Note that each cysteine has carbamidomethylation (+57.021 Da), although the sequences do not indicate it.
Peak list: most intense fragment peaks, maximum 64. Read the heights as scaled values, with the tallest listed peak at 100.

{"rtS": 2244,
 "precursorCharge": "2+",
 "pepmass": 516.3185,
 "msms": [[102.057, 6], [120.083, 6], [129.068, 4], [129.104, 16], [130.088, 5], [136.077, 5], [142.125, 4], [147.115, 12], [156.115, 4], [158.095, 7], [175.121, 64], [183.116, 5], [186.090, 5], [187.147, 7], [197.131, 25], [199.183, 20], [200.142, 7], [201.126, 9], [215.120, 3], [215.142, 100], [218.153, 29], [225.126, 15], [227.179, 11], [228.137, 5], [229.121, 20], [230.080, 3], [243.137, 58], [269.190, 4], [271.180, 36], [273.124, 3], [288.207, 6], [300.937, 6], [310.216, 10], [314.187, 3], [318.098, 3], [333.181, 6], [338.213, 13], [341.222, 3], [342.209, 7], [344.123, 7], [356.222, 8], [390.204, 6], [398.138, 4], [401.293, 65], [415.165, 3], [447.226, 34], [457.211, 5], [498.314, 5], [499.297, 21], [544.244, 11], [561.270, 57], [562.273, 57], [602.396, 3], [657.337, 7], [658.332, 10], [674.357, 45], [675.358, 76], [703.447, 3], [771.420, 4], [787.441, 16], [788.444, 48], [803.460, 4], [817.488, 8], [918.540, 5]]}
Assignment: ITNTGVSVLK
Chance of being right: 90%
Modifications: none
Monoisotopic mass: 1030.6023 Da
Precursor mass error: +19.5 ppm
Explained intensity: 17%
Bond coverage: 5 of 9
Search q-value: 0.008
Organism: Carnobacterium divergens
Observed mass: 1030.622 Da
Order not fixed by the main ion series: G5-L9
Marked peaks: y1 +K = 147.115 | y6 = 602.396 | y7 +T = 703.447 | y8 +N = 817.488 | y9 +T = 918.540 | b2 +IT = 215.142 | y1-H2O = 129.104 | y1-NH3 = 130.088 | b2-H2O = 197.131 | a2 = 187.147
Further peaks fit a co-eluting peptide: ELILNGGDAK, 2+, precursor 515.29. Ions: y2 = 218.153 | b2 = 243.137 | y3 = 333.181 | b3 = 356.222 | y4 = 390.204 | y5 = 447.226 | y6 = 561.270 | y7 = 674.357 | y8 = 787.441

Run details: Experimental condition: material: bacterial cells; medium: meat simulation medium; time: exponential growth phase. The protease used was trypsin. Instrument: Q Exactive HF-X (fragmentation by HCD).